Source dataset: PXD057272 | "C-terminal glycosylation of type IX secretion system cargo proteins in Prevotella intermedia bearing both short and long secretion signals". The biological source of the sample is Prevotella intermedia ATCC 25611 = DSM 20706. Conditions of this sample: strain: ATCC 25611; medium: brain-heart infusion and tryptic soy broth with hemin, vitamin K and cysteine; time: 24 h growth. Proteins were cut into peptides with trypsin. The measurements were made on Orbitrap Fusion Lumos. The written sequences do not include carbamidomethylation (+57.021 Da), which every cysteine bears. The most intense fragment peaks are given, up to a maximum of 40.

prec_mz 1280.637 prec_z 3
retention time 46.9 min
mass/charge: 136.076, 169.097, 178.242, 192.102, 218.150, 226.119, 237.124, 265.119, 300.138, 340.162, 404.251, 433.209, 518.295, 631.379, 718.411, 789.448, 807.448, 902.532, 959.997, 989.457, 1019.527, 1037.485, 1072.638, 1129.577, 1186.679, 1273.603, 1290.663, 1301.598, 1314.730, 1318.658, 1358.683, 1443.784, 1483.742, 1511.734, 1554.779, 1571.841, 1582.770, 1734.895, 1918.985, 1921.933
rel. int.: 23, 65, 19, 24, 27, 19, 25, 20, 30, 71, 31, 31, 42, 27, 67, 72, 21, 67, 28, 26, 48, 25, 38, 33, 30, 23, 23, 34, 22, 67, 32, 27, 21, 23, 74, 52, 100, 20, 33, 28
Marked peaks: 136.076 imm(Y), 169.097 internal PA, 218.150 y2, 226.119 internal GAP, 237.124 a2, 265.119 b2, 300.138 internal PAM, 340.162 internal PGAN, 404.251 y4, 433.209 b4, 518.295 y5, 631.379 y6, 718.411 y7, 789.448 y8, 902.532 y9, 959.997 y19²⁺, 989.457 b9, 1072.638 y11, 1129.577 y23²⁺, 1186.679 y12, 1273.603 a13, 1301.598 b13, 1314.730 y13, 1443.784 y14, 1483.742 a15, 1511.734 b15, 1554.779 a16, 1571.841 y16, 1582.770 b16, 1734.895 y17, 1918.985 y19, 1921.933 b20
Top hit: YTPAMPDGRPSGAPLAPGANPSYGAEQNGLLASLNSVAK (confidence 99%)
Mods: none
Chemical formula: C167H263N47O55S
Monoisotopic mass: 3838.8948 Da
Matched intensity: 83%
Measured neutral mass: 3838.889 Da
Order taken from the database: Y1-T2, P3-A4, M5-R9, P10-A13, P14-L15, P17-N20, P21-S22, G24-A25, G29-L30, S36-V37, A38-K39